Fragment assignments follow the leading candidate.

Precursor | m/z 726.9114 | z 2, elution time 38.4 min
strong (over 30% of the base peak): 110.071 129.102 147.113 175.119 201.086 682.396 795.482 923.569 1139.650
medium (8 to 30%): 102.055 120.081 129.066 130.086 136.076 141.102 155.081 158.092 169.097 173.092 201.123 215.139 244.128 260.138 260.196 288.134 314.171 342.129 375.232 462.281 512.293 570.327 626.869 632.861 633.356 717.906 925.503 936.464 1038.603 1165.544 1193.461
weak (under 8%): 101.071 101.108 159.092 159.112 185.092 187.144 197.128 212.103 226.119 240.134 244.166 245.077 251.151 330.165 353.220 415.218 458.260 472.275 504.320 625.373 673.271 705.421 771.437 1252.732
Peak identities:
175.119 → y1 +R
375.232 → y3 +SL
512.293 → y4 +H
625.373 → y5 +L
682.396 → y6 +G
795.482 → y7 +L
923.569 → y8 +K
1038.603 → y9 +D
1139.650 → y10 +T
570.327 → y10²⁺
1252.732 → y11 +I
626.869 → y11²⁺
201.086 → b2 +AE
314.171 → b3 +I
415.218 → b4 +T
158.092 → y1-NH3
173.092 → a2
717.906 → precursor-H2O²⁺
187.144 → int(IT-CO)
197.128 → int(IT-H2O)
201.123 → int(SL)
215.139 → int(IT)
244.128 → int(DK)
251.151 → int(LH)
330.165 → int(ITD)
458.260 → int(ITDK)
101.108 → imm K
102.055 → imm E
110.071 → imm H
Likeliest peptide: AEITDKLGLHSLR
Confidence in the match: very high
Other candidates: -
Mods: none; Precursor mass error: -0.9 ppm; Matched intensity: 56%; Bonds covered: 10 of 12; Measured neutral mass: 1451.808 Da; Order taken from the database: A1-E2, S11-L12

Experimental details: Species of origin: Homo sapiens. Experimental condition: clinical group: rheumatoid arthritis; material: CD14+ monocytes; treatment: tocilizumab; time: 4 months; method: LC-MS/MS Q Exactive. Frag. method: HCD.